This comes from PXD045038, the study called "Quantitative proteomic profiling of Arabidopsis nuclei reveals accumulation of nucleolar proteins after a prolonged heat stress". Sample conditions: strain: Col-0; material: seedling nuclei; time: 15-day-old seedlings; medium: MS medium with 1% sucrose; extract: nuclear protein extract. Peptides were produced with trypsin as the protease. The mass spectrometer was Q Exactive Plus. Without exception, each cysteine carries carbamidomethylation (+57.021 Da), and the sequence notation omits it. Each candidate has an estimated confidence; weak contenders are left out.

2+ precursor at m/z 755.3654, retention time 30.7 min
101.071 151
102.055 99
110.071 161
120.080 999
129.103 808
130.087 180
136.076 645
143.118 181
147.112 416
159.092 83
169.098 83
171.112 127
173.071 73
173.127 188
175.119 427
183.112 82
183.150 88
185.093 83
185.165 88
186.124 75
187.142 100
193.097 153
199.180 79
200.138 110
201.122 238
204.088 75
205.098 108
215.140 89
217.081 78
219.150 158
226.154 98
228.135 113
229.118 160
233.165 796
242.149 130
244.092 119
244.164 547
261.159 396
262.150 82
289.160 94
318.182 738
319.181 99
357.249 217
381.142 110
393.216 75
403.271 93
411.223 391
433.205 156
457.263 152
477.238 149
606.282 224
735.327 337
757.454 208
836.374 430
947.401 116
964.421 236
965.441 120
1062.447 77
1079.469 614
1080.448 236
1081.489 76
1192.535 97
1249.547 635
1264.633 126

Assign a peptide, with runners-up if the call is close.
IFGLDQTEENTSR
Confidence: 99%
Other possibilities: -

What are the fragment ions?
- imm F, 120.080
- a2, 233.165
- b3, 318.182
- y11, 1249.547
- y9, 1079.469
- y7, 836.374
- y1, 175.119
- b2, 261.159
- y6, 735.327
- internal LD-28, 201.122
- y8, 964.421
- y5, 606.282
- internal GL-28, 143.118
- internal LD, 229.118
- internal FGLD, 433.205
- imm Q, 101.071
- y4, 477.238
- internal GL, 171.112
- internal DQ, 244.092
- y8-17, 947.401
- internal FG, 205.098
- imm E, 102.055
- y10, 1192.535
- y2, 262.150
- y9-17, 1062.447

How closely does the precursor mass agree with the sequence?
Since the calculated m/z is 755.3626, the error works out to +3.7 ppm.